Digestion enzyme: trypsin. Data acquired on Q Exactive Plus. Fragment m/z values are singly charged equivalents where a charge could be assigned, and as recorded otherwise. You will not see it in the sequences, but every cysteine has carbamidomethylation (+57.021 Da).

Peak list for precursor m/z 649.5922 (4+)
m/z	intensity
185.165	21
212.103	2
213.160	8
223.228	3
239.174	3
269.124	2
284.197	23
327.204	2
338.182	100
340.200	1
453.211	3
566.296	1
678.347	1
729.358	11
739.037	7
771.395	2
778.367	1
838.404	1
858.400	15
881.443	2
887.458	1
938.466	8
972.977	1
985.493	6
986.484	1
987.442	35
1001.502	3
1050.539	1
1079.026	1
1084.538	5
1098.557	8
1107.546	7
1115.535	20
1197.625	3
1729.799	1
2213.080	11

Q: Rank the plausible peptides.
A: GIIVGGPGPTKENFLKEEYLDYR (confidence 99%)

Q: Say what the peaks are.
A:
mz,ion
338.182,y2
987.442,y7
284.197,b3
185.165,int IV-CO
1115.535,y8
858.400,y6
2213.080,y19
729.358,y5
213.160,int IV
453.211,y3
1001.502,y16++
212.103,int GGP
269.124,int GGPG
771.395,y20+++
327.204,int PTK
972.977,y15++
566.296,y4

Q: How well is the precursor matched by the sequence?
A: Since the calculated m/z is 649.5918, the error works out to +0.6 ppm.

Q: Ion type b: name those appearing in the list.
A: b3.